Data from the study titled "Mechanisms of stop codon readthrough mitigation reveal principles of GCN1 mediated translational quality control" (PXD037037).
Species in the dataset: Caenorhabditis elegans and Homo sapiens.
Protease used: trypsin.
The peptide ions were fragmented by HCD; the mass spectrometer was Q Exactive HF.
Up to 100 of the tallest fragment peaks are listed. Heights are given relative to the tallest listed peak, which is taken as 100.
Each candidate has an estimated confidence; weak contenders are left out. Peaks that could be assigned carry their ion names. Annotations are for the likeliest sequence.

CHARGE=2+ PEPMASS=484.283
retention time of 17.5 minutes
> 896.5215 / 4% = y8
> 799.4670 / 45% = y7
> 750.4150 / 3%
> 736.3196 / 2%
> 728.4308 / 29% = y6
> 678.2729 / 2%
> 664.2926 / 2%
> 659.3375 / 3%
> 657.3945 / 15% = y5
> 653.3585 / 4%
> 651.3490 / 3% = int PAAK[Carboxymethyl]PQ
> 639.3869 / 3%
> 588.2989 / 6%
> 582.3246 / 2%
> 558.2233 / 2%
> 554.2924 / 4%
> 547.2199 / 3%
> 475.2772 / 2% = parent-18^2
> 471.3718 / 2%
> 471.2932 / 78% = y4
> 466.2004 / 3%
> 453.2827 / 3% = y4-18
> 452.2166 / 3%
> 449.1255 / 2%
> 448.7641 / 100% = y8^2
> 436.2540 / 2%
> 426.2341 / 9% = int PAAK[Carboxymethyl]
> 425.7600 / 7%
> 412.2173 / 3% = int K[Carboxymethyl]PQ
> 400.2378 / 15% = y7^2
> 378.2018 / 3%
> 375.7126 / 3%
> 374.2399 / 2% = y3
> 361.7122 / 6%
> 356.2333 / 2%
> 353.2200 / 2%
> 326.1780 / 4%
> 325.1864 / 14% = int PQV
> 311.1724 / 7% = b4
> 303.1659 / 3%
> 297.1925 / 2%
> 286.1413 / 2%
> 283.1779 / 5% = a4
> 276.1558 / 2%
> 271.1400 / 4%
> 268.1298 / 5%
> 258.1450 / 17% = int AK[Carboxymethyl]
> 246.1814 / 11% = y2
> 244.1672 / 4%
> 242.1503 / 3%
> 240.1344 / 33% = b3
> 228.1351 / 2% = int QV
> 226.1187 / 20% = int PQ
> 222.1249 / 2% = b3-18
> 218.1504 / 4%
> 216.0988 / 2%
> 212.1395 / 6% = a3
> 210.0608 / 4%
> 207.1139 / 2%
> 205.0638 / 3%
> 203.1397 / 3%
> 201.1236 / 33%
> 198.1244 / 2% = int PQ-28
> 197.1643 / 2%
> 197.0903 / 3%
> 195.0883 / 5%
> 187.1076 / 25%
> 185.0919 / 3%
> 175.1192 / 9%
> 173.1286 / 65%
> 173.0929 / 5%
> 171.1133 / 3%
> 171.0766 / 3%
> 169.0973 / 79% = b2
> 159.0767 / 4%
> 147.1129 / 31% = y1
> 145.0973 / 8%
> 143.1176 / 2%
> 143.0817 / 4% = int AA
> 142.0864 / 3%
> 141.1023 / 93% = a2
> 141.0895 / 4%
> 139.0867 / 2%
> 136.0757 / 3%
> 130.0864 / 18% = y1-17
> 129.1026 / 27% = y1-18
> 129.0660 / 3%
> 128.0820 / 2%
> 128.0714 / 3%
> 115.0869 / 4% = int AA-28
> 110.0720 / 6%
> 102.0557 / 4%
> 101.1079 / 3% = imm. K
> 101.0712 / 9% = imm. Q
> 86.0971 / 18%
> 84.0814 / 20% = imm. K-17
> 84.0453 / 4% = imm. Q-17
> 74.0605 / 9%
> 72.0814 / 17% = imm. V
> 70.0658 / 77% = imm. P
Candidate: APAAK[Carboxymethyl]PQVK [75%]